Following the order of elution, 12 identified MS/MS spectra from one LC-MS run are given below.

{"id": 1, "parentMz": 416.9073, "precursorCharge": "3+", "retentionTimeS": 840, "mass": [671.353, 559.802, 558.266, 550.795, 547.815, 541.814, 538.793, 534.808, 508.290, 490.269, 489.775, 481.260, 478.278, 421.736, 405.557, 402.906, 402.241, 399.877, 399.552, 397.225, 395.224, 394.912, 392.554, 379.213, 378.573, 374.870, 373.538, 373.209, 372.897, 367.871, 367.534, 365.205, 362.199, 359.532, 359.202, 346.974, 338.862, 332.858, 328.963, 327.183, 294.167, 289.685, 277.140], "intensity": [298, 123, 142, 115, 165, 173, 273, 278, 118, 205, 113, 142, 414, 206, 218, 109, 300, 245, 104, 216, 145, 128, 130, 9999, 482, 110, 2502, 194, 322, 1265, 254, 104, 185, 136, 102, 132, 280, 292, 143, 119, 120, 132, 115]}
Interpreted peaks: y4 = 508.290; y5 +Y = 671.353; y7²⁺ +KR = 478.278; b2 +HR = 294.167; b4²⁺ +KR = 289.685; b7²⁺ +YGY = 481.260; y8-NH3²⁺ = 547.815; b2-NH3 = 277.140; b8-NH3²⁺ = 550.795
ID: HRKRYGYRL
Reliability: 0.90
Modifications: none; Theoretical neutral mass: 1247.7000 Da; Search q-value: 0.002; Taxon: Homo sapiens

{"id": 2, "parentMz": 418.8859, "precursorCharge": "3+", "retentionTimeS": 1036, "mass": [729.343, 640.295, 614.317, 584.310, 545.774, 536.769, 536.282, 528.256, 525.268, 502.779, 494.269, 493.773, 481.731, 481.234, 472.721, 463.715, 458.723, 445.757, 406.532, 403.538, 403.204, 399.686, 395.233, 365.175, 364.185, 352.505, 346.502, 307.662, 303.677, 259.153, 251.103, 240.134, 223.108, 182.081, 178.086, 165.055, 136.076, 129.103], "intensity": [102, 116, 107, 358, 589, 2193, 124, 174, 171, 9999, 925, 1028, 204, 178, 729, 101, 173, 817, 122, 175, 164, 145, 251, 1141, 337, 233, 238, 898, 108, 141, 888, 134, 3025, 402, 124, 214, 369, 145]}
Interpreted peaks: y7²⁺ = 395.233; y8²⁺ +T = 445.757; y9²⁺ +N = 502.779; y10²⁺ +Y = 584.310; b2 +SY = 251.103; y9-H2O²⁺ = 493.773; y9-NH3²⁺ = 494.269; a2 = 223.108; imm. Y = 136.076
ID: SYNTASNKTRL
Reliability: 0.90
Modifications: none; Theoretical neutral mass: 1253.6364 Da; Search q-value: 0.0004; Taxon: Homo sapiens
Probably co-isolated: RRWDDSQKY/3 at m/z 418.54, with y1 = 182.081; y4 = 525.268; b4 = 614.317; y5 = 640.295; b5 = 729.343

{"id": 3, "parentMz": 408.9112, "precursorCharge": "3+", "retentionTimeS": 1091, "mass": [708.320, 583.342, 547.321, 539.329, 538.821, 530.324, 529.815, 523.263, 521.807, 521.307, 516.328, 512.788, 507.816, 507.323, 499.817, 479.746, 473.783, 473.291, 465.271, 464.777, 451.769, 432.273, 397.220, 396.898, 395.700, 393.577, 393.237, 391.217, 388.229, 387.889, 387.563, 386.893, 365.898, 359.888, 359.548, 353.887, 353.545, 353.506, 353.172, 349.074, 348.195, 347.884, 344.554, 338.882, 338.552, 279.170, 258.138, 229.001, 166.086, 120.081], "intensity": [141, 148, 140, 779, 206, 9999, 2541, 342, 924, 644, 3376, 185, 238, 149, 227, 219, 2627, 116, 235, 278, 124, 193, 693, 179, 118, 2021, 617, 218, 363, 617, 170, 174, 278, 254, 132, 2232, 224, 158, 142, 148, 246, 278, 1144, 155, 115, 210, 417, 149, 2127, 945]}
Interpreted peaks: y1 +F = 166.086; y2 +L = 279.170; b3 +RFK = 432.273; b7²⁺ = 473.783; b8²⁺ +L = 530.324; y6-H2O²⁺ = 388.229; b7-H2O²⁺ = 464.777; b7-NH3²⁺ = 465.271; b8-NH3²⁺ = 521.807; imm. F = 120.081
ID: RFKKRTELF
Reliability: 0.90
Modifications: none; Theoretical neutral mass: 1223.7139 Da; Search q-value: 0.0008; Taxon: Homo sapiens

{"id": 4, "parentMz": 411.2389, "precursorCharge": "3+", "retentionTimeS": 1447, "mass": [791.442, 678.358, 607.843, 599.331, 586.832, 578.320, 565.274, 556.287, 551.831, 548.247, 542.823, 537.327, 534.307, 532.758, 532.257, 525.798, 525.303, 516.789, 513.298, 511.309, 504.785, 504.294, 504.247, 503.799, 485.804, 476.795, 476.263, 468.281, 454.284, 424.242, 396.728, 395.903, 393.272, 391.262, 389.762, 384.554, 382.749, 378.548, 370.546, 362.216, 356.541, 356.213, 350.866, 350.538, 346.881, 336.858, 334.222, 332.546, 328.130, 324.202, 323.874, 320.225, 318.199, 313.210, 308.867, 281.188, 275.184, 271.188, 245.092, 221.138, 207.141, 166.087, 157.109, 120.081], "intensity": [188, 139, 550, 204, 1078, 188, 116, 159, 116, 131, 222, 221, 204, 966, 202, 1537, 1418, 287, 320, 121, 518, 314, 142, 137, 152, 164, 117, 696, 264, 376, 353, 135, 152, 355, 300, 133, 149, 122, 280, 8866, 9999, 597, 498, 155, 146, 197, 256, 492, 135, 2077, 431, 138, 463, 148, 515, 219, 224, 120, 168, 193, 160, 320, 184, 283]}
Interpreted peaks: y1 +F = 166.087; y4 +REN = 565.274; y5 +L = 678.358; y6 +L = 791.442; b2 +RR = 313.210; b2²⁺ = 157.109; b3²⁺ +Q = 221.138; b5²⁺ +LL = 334.222; b7²⁺ +RE = 476.795; y4-NH3 = 548.247; b3-NH3 = 424.242; b4-NH3 = 537.327; b7-NH3²⁺ = 468.281; b8-NH3²⁺ = 525.303; imm. F = 120.081
ID: RRQLLRENF
Reliability: 0.90
Modifications: none; Theoretical neutral mass: 1230.6945 Da; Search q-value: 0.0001; Taxon: Homo sapiens

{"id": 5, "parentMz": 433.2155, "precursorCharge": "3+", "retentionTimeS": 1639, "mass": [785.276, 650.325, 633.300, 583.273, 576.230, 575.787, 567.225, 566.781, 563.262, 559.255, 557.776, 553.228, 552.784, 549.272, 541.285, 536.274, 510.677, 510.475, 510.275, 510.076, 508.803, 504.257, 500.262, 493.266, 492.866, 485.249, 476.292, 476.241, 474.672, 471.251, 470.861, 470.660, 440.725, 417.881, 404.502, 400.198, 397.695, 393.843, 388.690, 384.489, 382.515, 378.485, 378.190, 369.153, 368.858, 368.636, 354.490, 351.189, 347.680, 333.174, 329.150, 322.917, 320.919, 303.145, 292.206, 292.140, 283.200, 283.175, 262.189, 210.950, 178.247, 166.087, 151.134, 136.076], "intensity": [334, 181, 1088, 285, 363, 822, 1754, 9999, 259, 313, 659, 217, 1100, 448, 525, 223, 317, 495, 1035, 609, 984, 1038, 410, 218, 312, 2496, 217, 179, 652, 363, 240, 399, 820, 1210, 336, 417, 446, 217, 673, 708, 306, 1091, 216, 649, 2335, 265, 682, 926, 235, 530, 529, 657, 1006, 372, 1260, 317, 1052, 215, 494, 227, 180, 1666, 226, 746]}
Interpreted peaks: y1 +F = 166.087; y2 +Y = 329.150; y5²⁺ +KHA = 333.174; y6²⁺ +E = 397.695; b4 = 504.257; b5 +E = 633.300; b8²⁺ +KHA = 485.249; b9²⁺ +Y = 566.781; y6-H2O²⁺ = 388.690; b7-H2O²⁺ = 440.725; b8-H2O²⁺ = 476.241; b9-H2O²⁺ = 557.776; KHAY internal = 500.262; imm. Y = 136.076
ID: ARFEEKHAYF
Reliability: 0.90
Modifications: none; Theoretical neutral mass: 1296.6251 Da; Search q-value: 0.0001; Taxon: Homo sapiens

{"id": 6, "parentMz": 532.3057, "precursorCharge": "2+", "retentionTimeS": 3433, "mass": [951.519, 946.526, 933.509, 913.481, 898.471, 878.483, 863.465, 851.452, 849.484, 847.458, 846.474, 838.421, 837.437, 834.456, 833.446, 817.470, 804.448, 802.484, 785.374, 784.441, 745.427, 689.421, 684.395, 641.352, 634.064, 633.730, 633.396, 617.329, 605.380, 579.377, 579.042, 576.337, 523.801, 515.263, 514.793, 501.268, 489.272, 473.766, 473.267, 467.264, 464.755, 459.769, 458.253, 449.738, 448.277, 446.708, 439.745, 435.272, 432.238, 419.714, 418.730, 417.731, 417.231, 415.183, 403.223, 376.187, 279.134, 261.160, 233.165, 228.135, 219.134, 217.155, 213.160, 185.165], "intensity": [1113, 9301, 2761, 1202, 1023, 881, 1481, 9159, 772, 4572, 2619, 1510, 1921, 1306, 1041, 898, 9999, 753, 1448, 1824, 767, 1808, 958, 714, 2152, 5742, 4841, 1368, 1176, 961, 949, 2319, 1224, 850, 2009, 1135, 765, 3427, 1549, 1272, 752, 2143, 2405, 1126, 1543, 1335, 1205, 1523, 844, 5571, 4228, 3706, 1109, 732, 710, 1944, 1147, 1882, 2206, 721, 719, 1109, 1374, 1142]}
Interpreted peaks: y2 +VV = 217.155; y7 = 851.452; b2 +VL = 213.160; b6 = 684.395; b7 +Y = 847.458; b8 +V = 946.526; b8²⁺ = 473.766; y7-H2O = 833.446; a2 = 185.165
ID: VLDDKLYVV
Reliability: 0.99
Modifications: none; Theoretical neutral mass: 1062.5961 Da; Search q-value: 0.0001; Taxon: Homo sapiens

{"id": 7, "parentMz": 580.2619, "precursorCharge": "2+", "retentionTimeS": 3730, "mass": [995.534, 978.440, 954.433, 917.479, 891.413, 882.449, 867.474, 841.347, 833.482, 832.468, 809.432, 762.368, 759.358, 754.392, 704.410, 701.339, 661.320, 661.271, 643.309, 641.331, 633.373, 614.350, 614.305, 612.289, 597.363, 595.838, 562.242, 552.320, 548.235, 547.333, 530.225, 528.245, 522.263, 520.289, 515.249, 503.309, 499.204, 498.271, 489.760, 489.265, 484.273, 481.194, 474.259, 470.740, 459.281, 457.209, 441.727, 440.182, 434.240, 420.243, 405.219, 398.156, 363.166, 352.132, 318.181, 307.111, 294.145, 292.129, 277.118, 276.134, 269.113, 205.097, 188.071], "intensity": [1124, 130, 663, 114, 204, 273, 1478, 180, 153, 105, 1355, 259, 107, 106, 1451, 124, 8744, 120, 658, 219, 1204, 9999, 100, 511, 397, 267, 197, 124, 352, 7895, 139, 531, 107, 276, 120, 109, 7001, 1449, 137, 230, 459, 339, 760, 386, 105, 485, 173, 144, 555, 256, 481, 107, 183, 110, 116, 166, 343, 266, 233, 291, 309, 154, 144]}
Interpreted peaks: y2 +SY = 269.113; y3 +E = 398.156; y4 +T = 499.204; y5 +I = 612.289; y6 +F = 759.358; b5 = 548.235; b6 +I = 661.320; b7 +T = 762.368; b8 +E = 891.413; b9 +S = 978.440; y4-H2O = 481.194; b5-H2O = 530.225; b6-H2O = 643.309
ID: SEPSFITESY
Reliability: 0.99
Modifications: none; Theoretical neutral mass: 1158.5081 Da; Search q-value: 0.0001; Taxon: Homo sapiens
Probably co-isolated: SRLYIAYQF/2 at m/z 580.81, with y2 = 294.145; y3 = 457.209; b4 = 520.289; y4 = 528.245; b5 = 633.373; y5 = 641.331; b6 = 704.410; b7 = 867.474; y7 = 917.479; b8 = 995.534

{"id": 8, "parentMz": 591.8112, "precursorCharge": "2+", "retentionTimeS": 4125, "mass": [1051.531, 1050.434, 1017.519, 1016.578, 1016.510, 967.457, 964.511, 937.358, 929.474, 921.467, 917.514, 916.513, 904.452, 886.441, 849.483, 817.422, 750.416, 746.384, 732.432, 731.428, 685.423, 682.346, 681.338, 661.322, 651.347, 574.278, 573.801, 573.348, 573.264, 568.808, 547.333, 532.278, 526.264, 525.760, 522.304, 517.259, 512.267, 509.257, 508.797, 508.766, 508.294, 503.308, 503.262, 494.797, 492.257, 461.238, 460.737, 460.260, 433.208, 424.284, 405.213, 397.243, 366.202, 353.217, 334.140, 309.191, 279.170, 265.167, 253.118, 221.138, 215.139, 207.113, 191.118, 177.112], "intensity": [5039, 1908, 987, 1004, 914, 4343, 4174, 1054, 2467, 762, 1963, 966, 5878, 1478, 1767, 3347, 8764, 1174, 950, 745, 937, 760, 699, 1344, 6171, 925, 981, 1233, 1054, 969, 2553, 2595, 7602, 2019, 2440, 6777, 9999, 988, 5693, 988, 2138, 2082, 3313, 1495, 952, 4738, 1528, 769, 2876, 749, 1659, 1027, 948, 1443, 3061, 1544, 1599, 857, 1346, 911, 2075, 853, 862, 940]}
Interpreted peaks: y2 +FL = 279.170; y3 +S = 366.202; y4 +R = 522.304; y5 +E = 651.347; y6 +V = 750.416; y7 +V = 849.483; y8 +D = 964.511; b3 +AFD = 334.140; b4 +V = 433.208; b5 +V = 532.278; b6 +E = 661.322; b7 +R = 817.422; b8 +S = 904.452; b9 +F = 1051.531; b9²⁺ = 526.264; b8-H2O = 886.441; b9-H2O²⁺ = 517.259; a2 = 191.118; a4 = 405.213; FDVV internal = 461.238
ID: AFDVVERSFL
Reliability: 0.99
Modifications: none; Theoretical neutral mass: 1181.6081 Da; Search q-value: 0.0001; Taxon: Homo sapiens

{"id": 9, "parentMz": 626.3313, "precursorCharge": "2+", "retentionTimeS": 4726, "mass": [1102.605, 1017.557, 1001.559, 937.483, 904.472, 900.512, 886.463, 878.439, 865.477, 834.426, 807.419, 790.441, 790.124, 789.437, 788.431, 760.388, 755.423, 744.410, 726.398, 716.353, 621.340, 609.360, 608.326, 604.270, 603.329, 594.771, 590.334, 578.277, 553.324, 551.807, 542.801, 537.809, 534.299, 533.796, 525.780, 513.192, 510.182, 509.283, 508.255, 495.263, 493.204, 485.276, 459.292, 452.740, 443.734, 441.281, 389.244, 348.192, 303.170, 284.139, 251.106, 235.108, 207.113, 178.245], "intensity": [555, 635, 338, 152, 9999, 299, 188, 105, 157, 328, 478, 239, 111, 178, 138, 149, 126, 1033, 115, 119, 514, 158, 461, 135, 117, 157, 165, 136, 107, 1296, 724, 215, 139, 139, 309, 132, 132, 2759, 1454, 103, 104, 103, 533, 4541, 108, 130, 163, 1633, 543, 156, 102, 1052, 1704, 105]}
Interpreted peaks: y2 +TM = 251.106; y4 +RT = 508.255; y5 +I = 621.340; y6 +W = 807.419; y7 +P = 904.472; y7²⁺ = 452.740; y8 +L = 1017.557; y8²⁺ = 509.283; b2 +SF = 235.108; b3 +L = 348.192; b6 +PWI = 744.410; b7 +R = 900.512; b8 +T = 1001.559; b9 +T = 1102.605; b9²⁺ = 551.807; y5-H2O = 603.329; y7-H2O = 886.463; y7-H2O²⁺ = 443.734; b6-H2O = 726.398; b9-H2O²⁺ = 542.801; a2 = 207.113; PW internal = 284.139; PWIR internal = 553.324; PWIRTT internal = 755.423
ID: SFLPWIRTTM
Reliability: 0.99
Modifications: none; Theoretical neutral mass: 1250.6482 Da; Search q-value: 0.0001; Taxon: Homo sapiens

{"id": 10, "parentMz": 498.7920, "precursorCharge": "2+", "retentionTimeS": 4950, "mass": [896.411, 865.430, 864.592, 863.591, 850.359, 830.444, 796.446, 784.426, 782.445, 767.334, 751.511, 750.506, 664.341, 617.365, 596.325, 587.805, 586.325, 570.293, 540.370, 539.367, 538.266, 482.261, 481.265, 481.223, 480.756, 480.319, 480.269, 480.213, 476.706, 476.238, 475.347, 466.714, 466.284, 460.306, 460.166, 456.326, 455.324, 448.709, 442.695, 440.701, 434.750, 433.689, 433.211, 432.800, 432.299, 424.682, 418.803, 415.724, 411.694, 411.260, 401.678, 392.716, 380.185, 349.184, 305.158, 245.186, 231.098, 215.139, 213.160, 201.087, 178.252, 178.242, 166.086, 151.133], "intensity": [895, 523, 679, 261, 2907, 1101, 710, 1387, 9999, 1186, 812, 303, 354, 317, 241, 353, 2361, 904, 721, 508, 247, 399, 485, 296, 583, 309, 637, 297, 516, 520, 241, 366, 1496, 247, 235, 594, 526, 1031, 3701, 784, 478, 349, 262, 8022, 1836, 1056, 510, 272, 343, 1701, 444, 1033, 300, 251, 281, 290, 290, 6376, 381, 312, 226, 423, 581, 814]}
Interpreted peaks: y2 +PV = 215.139; y4 +PV = 411.260; y7 +PFE = 784.426; b2 +VL = 213.160; b5 +PFE = 586.325; b7 +PV = 782.445; PFEPV internal = 570.293
ID: VLPFEPVPV
Reliability: 0.90
Modifications: none; Theoretical neutral mass: 995.5692 Da; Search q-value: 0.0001; Taxon: Homo sapiens

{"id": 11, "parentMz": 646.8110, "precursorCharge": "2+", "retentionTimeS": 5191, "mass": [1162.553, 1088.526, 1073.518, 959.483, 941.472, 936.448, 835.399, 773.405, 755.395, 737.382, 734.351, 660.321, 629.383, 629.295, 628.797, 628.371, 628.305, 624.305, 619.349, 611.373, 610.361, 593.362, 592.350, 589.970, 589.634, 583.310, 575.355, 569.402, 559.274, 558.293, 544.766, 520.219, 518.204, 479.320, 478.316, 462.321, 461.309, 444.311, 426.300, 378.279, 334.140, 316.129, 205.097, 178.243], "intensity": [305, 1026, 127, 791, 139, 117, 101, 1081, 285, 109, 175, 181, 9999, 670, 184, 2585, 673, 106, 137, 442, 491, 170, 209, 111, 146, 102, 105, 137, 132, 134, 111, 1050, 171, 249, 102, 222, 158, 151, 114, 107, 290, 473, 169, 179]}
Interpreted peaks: y1 +W = 205.097; y2 +E = 334.140; y3 +W = 520.219; y5 +TL = 734.351; y6 +T = 835.399; y7 +T = 936.448; b5 = 559.274; b6 +T = 660.321; b7 +L = 773.405; b8 +W = 959.483; b9 +E = 1088.526; y2-H2O = 316.129; b7-H2O = 755.395; b8-H2O = 941.472
ID: QEVTTTLWEW
Reliability: 0.99
Modifications: none; Theoretical neutral mass: 1291.6085 Da; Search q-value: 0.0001; Taxon: Homo sapiens

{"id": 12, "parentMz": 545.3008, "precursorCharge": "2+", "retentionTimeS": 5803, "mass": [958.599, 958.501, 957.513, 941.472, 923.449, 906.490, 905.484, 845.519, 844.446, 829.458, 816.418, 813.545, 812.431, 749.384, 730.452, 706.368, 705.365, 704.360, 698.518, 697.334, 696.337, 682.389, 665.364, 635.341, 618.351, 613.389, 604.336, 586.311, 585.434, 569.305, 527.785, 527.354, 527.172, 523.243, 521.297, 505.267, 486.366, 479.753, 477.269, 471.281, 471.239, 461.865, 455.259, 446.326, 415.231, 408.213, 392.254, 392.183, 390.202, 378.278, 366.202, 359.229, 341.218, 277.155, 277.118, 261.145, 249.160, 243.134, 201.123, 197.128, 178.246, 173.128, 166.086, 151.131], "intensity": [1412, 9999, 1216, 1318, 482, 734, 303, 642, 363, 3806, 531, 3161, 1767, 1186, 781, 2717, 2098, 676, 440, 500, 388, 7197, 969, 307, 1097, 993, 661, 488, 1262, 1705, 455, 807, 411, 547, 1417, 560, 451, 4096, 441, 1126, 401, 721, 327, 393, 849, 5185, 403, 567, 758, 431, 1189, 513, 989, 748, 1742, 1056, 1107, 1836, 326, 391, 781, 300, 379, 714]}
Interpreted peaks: y2 +EL = 261.145; y3 +F = 408.213; y4 +I = 521.297; y5 +N = 635.341; y6 +N = 749.384; b3 +NLI = 341.218; b4 +N = 455.259; b5 +N = 569.305; b6 +I = 682.389; b7 +F = 829.458; b8 +E = 958.501; y2-H2O = 243.134; y3-H2O = 390.202; b6-NH3 = 665.364; b7-NH3 = 812.431; b8-NH3 = 941.472; FE internal = 277.118
ID: NLINNIFEL
Reliability: 0.99
Modifications: none; Theoretical neutral mass: 1088.5866 Da; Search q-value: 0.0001; Taxon: Homo sapiens

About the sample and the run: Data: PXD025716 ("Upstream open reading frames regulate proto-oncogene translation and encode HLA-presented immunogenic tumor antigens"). This sample is of Homo sapiens origin. Sample details: material: CD34-enriched hematopoietic progenitor cells from mobilized blood; clinical group: benign (no hematological malignancy); extract: HLA class I peptides (W6/32 immunoaffinity); method: nano-LC-MS/MS, Orbitrap Fusion Lumos, CID, positive. The peptides went into the measurement without being digested by a protease. The experiment used CID for fragmentation.